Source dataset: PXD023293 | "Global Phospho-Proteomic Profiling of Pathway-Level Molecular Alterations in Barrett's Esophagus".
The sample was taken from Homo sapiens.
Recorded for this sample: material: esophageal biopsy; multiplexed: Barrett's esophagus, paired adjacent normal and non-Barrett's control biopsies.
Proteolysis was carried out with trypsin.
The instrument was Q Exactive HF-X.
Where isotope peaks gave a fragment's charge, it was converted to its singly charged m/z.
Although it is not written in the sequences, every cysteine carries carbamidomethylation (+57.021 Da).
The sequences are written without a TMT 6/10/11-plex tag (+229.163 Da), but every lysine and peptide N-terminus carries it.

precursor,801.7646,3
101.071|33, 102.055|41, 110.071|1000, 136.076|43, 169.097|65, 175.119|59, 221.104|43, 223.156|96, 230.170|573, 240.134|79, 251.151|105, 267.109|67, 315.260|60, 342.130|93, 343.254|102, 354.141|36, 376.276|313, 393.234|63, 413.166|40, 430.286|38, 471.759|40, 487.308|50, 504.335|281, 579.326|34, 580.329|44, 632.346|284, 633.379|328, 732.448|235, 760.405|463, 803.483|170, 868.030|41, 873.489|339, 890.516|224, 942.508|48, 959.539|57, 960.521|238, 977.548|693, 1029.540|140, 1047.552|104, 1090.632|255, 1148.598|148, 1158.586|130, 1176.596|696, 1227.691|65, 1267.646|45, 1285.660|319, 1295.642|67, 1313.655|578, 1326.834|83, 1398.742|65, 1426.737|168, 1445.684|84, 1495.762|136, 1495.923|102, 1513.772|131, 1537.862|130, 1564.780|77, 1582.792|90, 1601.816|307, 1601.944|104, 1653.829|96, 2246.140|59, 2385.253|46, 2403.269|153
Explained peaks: y1 +K 376.28, y2 +Q 504.34, y3 +E 633.38, y4 +V 732.45, y5 +A 803.48, y6 +S 890.52, y7 +S 977.55, y8 +L 1090.63, y9 +H 1227.69, b1 +I 343.25, b2 +S 430.29, b4 +SD 632.35, b5 +Q 760.41, b6 +L 873.49, b7 +S 960.52, b8 +S 1047.55, b9 +E 1176.60, b10 +H 1313.66, b11 +L 1426.74, b12 +S 1513.77, y2-NH3 487.31, y7-H2O 959.54, b7-H2O 942.51, b8-H2O 1029.54, b9-H2O 1158.59, b10-H2O 1295.64, b12-H2O 1495.76, b13-H2O 1582.79, b14-H2O 1653.83, a1 315.26, a9 1148.60, a10 1285.66, a11 1398.74, precursor 2403.27, internal HL-CO 223.16, internal HL 251.15, internal EH 267.11, internal SEH 354.14, immonium Q 101.07, immonium E 102.06, immonium H 110.07, cleaved tag 230.17
Sequence: ISSDQLSSEHLSSAVEQK
Assignment confidence: firm, 99%
Chemical formula: C96[13C]8H173N25[15N]2O37
Theoretical neutral mass: 2402.2695 Da
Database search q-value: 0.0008
Organism: Homo sapiens
Measured neutral mass: 2402.272 Da